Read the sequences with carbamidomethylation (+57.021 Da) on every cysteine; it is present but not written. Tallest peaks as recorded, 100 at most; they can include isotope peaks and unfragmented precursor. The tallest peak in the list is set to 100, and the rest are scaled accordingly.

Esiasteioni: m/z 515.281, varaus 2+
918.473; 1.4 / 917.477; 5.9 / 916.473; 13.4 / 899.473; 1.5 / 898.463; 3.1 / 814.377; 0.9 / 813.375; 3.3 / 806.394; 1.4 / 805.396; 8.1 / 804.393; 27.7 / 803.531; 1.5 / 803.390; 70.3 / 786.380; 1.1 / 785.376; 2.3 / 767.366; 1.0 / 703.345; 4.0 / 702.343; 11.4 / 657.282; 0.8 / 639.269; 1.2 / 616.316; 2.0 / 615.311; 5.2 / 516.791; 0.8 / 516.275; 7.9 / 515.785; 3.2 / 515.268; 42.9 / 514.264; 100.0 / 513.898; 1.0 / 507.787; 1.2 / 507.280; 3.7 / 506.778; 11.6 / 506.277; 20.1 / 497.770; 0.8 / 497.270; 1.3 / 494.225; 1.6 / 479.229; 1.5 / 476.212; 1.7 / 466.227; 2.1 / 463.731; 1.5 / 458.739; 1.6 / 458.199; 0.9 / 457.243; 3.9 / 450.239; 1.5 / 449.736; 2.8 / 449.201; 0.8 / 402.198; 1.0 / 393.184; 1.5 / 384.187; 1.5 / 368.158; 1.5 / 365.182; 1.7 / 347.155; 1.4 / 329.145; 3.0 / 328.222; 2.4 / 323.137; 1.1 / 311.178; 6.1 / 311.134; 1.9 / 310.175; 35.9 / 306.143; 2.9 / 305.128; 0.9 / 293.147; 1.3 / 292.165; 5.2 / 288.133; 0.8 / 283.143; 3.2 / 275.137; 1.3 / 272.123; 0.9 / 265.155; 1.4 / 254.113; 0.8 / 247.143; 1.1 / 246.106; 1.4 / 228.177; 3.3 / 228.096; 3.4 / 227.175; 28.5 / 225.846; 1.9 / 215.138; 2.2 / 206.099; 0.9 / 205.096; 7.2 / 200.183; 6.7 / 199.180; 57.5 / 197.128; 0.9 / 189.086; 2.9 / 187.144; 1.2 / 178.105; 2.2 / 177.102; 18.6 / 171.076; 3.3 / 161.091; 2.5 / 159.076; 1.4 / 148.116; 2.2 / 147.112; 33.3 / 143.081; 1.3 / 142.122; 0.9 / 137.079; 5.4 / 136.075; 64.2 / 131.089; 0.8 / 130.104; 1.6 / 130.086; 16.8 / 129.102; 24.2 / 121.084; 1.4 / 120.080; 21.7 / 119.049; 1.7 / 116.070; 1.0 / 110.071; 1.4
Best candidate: ILTSTGFYK, confident, 99%
Mods: none
Elemental formula: C49H76N10O14
Cleavages seen: 7 of 8
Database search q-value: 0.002
Protein match: AT-rich interactive domain-containing protein 2 (ARID2, Q68CP9)
Peptide ends: one end was not made by the enzyme
Order taken from the database: T5-G6
Ion assignments: 147.112 [y1 +K], 310.175 [y2 +Y], 457.243 [y3 +F], 615.311 [y5 +TG], 702.343 [y6 +S], 803.390 [y7 +T], 402.198 [y7^2], 916.473 [y8 +L], 458.739 [y8^2], 227.175 [b2 +IL], 328.222 [b3 +T], 129.102 [y1-H2O], 130.086 [y1-NH3], 292.165 [y2-H2O], 293.147 [y2-NH3], 785.376 [y7-H2O], 898.463 [y8-H2O], 449.736 [y8-H2O^2], 199.180 [a2], 506.277 [prec-H2O^2], 159.076 [internal TG], 161.091 [internal TS-CO], 171.076 [internal TS-H2O], 177.102 [internal GF-CO], 187.144 [internal LT-CO], 189.086 [internal TS], 197.128 [internal LT-H2O], 205.096 [internal GF], 215.138 [internal LT], 228.096 [internal STG-H2O], 246.106 [internal STG], 288.133 [internal TGF-H2O], 306.143 [internal TGF], 347.155 [internal TSTG], 368.158 [internal GFY], 120.080 [immonium F], 136.075 [immonium Y], 121.084 [immonium F 13C], 130.104 [y1-H2O 13C], 131.089 [y1-NH3 13C], 137.079 [immonium Y 13C], 148.116 [y1 13C], 178.105 [internal GF-CO 13C], 200.183 [a2 13C], 206.099 [internal GF 13C], 228.177 [b2 13C], 311.178 [y2 13C], 450.239 [y8-H2O^2 13C], 506.778 [prec-H2O^2 13C], 507.280 [prec-H2O^2 13C2], 616.316 [y5 13C], 703.345 [y6 13C], 786.380 [y7-H2O 13C], 804.393 [y7 13C], 805.396 [y7 13C2], 806.394 [y7 13C3], 899.473 [y8-H2O 13C], 917.477 [y8 13C], 918.473 [y8 13C2]

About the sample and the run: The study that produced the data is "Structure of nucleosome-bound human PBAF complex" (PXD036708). Origin (species): Homo sapiens. Conditions of this sample: strain: Expi293F; material: purified recombinant PBAF complex bound to acetylated nucleosome; treatment: DSS cross-linking with ADP-BeF3. Protease: trypsin. Spectra were acquired by HCD fragmentation; the instrument was Q Exactive.